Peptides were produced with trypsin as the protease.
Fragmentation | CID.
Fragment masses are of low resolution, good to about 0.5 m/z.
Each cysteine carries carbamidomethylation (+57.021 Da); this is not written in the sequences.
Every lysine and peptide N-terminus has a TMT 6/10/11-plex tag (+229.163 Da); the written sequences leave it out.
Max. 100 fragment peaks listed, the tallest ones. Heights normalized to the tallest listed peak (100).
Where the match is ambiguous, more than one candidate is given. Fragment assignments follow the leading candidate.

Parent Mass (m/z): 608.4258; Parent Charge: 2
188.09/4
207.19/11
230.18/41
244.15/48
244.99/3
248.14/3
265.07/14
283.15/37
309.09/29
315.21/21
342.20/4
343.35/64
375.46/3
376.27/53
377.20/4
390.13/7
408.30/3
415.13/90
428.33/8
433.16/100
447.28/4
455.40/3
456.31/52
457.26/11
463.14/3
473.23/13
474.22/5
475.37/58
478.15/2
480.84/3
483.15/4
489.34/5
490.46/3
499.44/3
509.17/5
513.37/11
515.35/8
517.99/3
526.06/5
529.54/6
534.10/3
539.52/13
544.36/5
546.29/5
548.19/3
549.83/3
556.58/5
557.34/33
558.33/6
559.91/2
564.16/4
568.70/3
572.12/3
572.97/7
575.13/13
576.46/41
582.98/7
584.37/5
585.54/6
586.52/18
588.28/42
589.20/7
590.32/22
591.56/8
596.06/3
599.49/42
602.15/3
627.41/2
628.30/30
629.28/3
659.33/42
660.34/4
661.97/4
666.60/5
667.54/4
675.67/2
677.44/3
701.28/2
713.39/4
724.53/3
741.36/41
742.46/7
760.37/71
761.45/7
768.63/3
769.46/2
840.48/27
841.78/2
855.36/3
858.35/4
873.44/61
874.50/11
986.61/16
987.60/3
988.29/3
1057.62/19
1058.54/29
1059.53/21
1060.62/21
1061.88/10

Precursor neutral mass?
1214.837 Da, found by subtracting 1.00728 from the m/z and multiplying the difference by 2.

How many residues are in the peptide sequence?
7 residues.

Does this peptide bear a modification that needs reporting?
Nope.

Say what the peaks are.
y1 +K = 376.27, y2 +V = 475.37, y3 +I = 588.28, y4 +A = 659.33, y5 +T = 760.37, y6 +L = 873.44, b1 +L = 343.35, b2 +L = 456.31, b3 +T = 557.34, b4 +A = 628.30, b5 +I = 741.36, b6 +V = 840.48, a1 = 315.21, a2 = 428.33, precursor-H2O++ = 599.49, y1 iso1 = 377.20, b3 iso1 = 558.33, y3 iso1 = 589.20, b4 iso1 = 629.28, y4 iso1 = 660.34, y5 iso1 = 761.45, y6 iso1 = 874.50

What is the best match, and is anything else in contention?
LLTAIVK
Estimated confidence: high

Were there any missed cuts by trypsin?
Missed sites: 0.

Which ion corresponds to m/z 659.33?
That peak, m/z 659.33, is y4: the last 4 residues (AIVK), charge 1+.

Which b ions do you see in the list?
b1, b2, b3, b4, b5 and b6.

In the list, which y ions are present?
y1, y2, y3, y4, y5 and y6.